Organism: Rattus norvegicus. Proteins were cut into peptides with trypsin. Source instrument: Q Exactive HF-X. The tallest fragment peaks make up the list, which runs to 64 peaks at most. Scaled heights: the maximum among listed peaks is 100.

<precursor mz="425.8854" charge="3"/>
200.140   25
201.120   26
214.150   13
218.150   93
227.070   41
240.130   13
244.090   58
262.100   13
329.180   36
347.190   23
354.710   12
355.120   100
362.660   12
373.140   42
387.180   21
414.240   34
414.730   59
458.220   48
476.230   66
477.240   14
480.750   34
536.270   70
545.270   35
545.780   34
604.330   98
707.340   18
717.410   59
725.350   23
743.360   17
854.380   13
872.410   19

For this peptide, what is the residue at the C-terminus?
Lysine (K)

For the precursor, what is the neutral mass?
That works out to 1274.634 Da: (m/z − 1.00728) × 3.

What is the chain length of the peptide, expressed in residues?
The peptide is 11 residues long.

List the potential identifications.
SVEDQIKEEAK 99%

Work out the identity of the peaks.
* 200.140 = y2-H2O
* 201.120 = y2-NH3
* 218.150 = y2
* 244.090 = internal DQ
* 329.180 = y3-H2O
* 347.190 = y3
* 458.220 = y4-H2O
* 476.230 = y4
* 480.750 = y8++
* 536.270 = y9-H2O++
* 545.270 = y9++
* 604.330 = y5
* 717.410 = y6

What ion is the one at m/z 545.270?
For m/z 545.270, the assignment is y9++: the last 9 residues (EDQIKEEAK), charge 2+.

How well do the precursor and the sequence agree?
Compared with the calculated m/z (425.8857), the error amounts to -0.8 ppm.